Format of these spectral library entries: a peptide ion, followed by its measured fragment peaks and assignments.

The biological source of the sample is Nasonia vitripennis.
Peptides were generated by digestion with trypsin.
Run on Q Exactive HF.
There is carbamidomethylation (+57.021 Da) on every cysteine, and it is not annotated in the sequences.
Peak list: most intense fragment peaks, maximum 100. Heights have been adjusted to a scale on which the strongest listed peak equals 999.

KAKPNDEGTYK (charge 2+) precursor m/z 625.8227
129.102 999 y1-H2O
147.113 92 y1
200.139 180 b2
216.118 69
310.174 84 y2
328.236 180 b3
526.253 250 y9^2
597.289 85 y5
616.818 84 precursor-H2O^2
617.306 66 precursor-NH3^2
923.413 735 y8
1122.549 78 y10
Assignment confidence: 99%

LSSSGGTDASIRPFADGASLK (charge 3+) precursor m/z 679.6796
147.076 42
147.113 204 y1
155.118 82
157.061 42
157.133 75
173.128 498 a2
175.119 94
183.113 123 b2-H2O
183.148 31
185.128 83
185.165 110
193.097 287
199.180 31
201.123 312 b2
213.087 39
213.159 43
214.081 70
215.140 36
221.091 397
240.134 170
243.133 35
244.092 29 ADG internal
258.144 36
260.197 85 y2
270.144 103 b3-H2O
275.140 33
284.124 99
288.119 43 TDA internal
294.181 33
302.507 78
320.160 36
339.204 32
347.228 80 y3
357.213 83
397.205 43
441.245 42
454.212 36
475.286 206 y5
479.250 39
512.715 32
517.303 35
521.228 479
570.757 31
573.775 171
586.284 72
606.970 30
631.351 28 y12^2
651.272 102
666.869 174 y13^2
670.892 37
687.390 58
688.378 77
692.849 27
724.373 155
726.355 34
729.458 85
748.277 43
750.347 146
774.903 76 y15^2
775.404 117 y15^2 M+1
794.416 37 y16-H2O^2
800.494 73
802.386 164
803.411 331 y16^2
830.357 126
831.924 419 y17^2
855.409 34
863.431 40
866.427 29 y18-H2O^2
875.441 269 y18^2
881.480 146
900.944 28
901.536 30
902.563 28
905.466 69 y9
906.485 28
909.952 33 y19-H2O^2
910.440 74 y19-NH3^2
918.957 499 y19^2
931.443 34
934.462 106
944.394 165
953.471 38 y20-H2O^2
953.961 38 y20-NH3^2
957.491 43
958.478 39
962.474 454 y20^2
964.465 29
968.472 36
1002.598 206
1041.450 999
1044.523 42
1050.506 33
1101.683 131
1102.659 32
1140.520 33
1146.541 122
1188.567 42
1362.620 39
1449.627 35
Assignment confidence: 99%

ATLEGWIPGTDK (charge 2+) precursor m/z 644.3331
100.076 31
101.071 12
102.055 61 Imm-E
110.072 54
120.081 143
126.055 22
129.102 159 y1-H2O
130.086 33 y1-NH3
136.076 172
143.118 32
145.097 91 a2
147.112 78 y1
155.081 42 b2-H2O
159.091 26 Imm-W
159.113 91
169.132 11
171.113 15
173.092 115 b2
173.127 15
175.119 64
181.097 31
185.164 14
187.108 50
187.144 84 TL-CO internal
197.128 37 TL-H2O internal
199.180 35
200.139 27
201.088 13
201.123 147
213.158 13
215.139 186 TL internal
226.119 13
226.154 42
227.101 12
227.175 13
228.134 11
229.117 28
230.113 12
240.170 12
243.133 142 LE internal
244.105 12 GW internal
244.130 51 y2-H2O
244.164 195
262.139 31 y2
268.165 260 b3-H2O
286.177 13 b3
300.155 36 LEG internal
302.458 14
303.175 13
328.150 11
329.216 37
344.180 12 TLE internal
357.214 13
363.185 30 y3
371.155 107 PGTD internal
373.151 31 EGW internal
374.213 55
387.224 12 a4
389.165 33
391.235 13
397.206 14 b4-H2O
415.216 25 b4
420.209 51 y4
440.233 12
458.239 34
468.226 11
481.237 31
486.232 33 LEGW internal
487.300 46
499.250 106 y5-H2O
517.261 999 y5
573.821 12
602.326 84
612.322 27
628.321 11
630.344 180 y6
640.306 26 b6-H2O
658.317 30 b6
731.365 138
767.366 14
771.393 11
816.425 46 y7
817.417 14
824.500 26
830.430 72
851.945 15
873.445 290 y8
895.540 62
896.530 37
931.481 55
984.478 39 y9-H2O
1002.486 151 y9
1009.573 24
1014.617 65
1015.605 40
1042.605 122
1044.594 35
1060.526 12
1115.571 53 y10
1117.557 11
Assignment confidence: 99%

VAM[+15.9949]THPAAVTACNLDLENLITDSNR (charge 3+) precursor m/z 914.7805
197.128 132 IT-H2O internal
200.139 143 NL-CO internal
201.124 80 VT internal
215.139 167 IT internal
226.119 65
228.134 196 NL internal
242.150 69 AAV internal
243.135 94 LE internal
275.080 125 CN internal
289.162 71 y2
296.196 132
357.176 87 LEN internal
376.193 329 y3
430.229 66
432.202 76
486.167 78
489.249 90 b10-H2O^2
491.221 267 y4
498.253 74 b10^2
503.191 119 CNLD internal
524.767 80 b11-H2O^2
541.296 69
556.252 169 b5
568.282 73
574.253 68 y5-H2O
592.268 999 y5
650.805 331
652.327 90
670.338 167
670.809 97 b13^2
671.302 97
696.338 79
705.352 922 y6
724.346 102 b7
725.359 68
727.349 227 b14^2
769.411 175
776.339 95 b15-NH3^2
784.861 222 b15^2
795.379 255 b8
799.445 163
800.436 69 y7-H2O
818.438 382 y7
841.411 68 b16^2
865.398 70
874.440 72
883.920 87
892.906 130
894.449 435 b9
896.434 137
897.495 136
898.437 121
905.453 76
905.924 210 b17^2
932.478 727 y8
934.496 106
963.480 77
964.471 66
977.485 139 b10-H2O
984.540 83
995.500 181 b10
1010.508 80
1019.488 224 b19^2
1043.518 147 y9-H2O
1044.505 213 y9-NH3
1048.534 154 b11-H2O
1061.522 639 y9
1066.535 411 b11
1072.503 70
1081.585 353
1086.577 67
1090.515 90
1092.532 136
1110.539 68
1116.224 141
1135.557 79
1149.583 154
1157.594 80 y10-NH3
1174.604 433 y10
1204.550 102
1210.646 100
1226.574 167 b12
1233.083 78
1237.622 71
1271.645 80
1272.601 185 y11-NH3
1289.633 730 y11
1300.609 94
1304.619 96
1325.662 118
1340.595 145 b13
1381.183 163
1381.657 169
1402.712 131 y12
1417.695 64
1453.685 109 b14
1516.767 88 y13
1568.722 110 b15
1585.753 179
1618.876 128
Assignment confidence: 99%